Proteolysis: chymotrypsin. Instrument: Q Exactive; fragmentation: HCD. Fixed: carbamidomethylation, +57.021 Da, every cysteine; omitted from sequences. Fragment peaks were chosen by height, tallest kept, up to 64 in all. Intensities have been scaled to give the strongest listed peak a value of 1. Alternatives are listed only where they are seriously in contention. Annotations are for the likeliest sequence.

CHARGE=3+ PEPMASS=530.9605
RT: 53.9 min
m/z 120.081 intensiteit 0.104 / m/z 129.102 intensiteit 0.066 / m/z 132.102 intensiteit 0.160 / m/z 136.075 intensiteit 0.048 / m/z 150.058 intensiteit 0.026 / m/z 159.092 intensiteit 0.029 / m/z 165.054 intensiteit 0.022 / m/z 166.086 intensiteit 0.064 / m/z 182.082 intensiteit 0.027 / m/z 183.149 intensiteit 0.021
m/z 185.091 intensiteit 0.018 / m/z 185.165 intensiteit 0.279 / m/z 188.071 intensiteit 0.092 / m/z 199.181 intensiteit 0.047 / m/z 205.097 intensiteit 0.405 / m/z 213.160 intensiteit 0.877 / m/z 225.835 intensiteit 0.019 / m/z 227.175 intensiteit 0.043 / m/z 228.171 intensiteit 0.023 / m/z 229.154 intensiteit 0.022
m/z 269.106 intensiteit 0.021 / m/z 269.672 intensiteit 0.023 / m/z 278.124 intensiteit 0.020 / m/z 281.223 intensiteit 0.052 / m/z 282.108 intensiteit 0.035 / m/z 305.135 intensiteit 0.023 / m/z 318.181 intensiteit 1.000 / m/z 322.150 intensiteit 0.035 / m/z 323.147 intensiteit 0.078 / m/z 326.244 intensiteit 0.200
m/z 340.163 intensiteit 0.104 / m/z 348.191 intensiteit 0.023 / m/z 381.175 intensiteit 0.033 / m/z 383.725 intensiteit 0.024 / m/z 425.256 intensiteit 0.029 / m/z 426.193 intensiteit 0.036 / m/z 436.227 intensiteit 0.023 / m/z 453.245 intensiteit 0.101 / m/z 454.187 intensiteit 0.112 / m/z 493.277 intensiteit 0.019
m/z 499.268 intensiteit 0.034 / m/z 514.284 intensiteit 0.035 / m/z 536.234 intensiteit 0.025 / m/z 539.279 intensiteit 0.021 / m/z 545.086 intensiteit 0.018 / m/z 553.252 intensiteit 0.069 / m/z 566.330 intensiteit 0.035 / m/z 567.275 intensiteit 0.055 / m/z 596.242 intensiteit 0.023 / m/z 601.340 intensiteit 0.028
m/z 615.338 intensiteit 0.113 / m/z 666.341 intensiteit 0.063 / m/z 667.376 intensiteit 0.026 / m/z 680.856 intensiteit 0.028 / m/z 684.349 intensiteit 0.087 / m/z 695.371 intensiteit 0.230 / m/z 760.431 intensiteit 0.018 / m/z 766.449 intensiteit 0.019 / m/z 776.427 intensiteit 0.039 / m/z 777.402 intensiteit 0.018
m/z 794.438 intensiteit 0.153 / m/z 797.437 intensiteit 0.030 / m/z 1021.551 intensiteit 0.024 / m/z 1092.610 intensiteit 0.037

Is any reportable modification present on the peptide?
No.

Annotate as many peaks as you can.
132.102 → y1
185.091 → b2-H2O
213.160 → y2-H2O
322.150 → b3-H2O
323.147 → internal-NAH
340.163 → b3
348.191 → b6 2+
436.227 → internal-INAH
453.245 → b4
454.187 → internal-NAHM
493.277 → internal-HILE
499.268 → y4
566.330 → b5
615.338 → b11 2+
667.376 → a6
680.856 → b12 2+
684.349 → y6
695.371 → b6
766.449 → a7
776.427 → b7-H2O
794.438 → b7
797.437 → y7
1021.551 → b9
1092.610 → b10

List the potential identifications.
TTHILEVINAHMVL [0.99]

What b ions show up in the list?
b3, b4, b5, b6, b7, b9, b10, b11 and b12.